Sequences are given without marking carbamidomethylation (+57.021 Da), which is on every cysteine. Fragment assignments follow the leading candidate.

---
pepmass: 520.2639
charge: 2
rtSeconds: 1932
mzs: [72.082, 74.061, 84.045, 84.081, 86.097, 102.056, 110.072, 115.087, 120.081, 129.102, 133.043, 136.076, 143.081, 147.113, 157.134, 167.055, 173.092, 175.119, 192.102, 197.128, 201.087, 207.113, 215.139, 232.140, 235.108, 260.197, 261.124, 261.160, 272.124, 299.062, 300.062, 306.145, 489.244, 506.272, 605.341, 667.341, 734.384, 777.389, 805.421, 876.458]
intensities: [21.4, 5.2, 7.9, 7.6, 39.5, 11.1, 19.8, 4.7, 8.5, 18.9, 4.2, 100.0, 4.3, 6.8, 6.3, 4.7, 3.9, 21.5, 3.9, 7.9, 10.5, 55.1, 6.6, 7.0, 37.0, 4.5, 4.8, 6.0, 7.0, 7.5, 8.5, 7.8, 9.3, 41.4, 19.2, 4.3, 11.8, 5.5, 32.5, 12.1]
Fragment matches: y(1) = 175.119; y(4) = 506.272; y(5) = 605.341; y(6) = 734.384; y(7) = 805.421; y(8) = 876.458; b(2) = 235.108; b(3) = 306.145; y(4)-NH3 = 489.244; a(2) = 207.113; int. AA-CO = 115.087; int. AA = 143.081; int. AE-CO = 173.092; int. VP = 197.128; int. AE = 201.087; int. PY = 261.124; int. AAE = 272.124; Imm-V = 72.082; Imm-E-H2O = 84.045; Imm-E = 102.056; Imm-Y = 136.076
Rank 1: YAAEVPYAR, confident, 99%
PTMs: none | Chemical formula: C48H70N12O14 | Calculated mass: 1038.5134 Da | Precursor mass error: -0.2 ppm | Bonds covered: 6 of 8 | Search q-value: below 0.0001 | Source protein: 2-oxoadipate dioxygenase/decarboxylase (MXAN_0331, Q1DFG8) | Organism: Myxococcus xanthus | Residues the ladder does not order: P6-A8

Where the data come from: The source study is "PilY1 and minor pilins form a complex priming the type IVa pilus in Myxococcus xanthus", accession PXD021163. The sample derives from Myxococcus xanthus DK 1622. The protease used was trypsin. Tandem mass spectra were obtained on Q Exactive.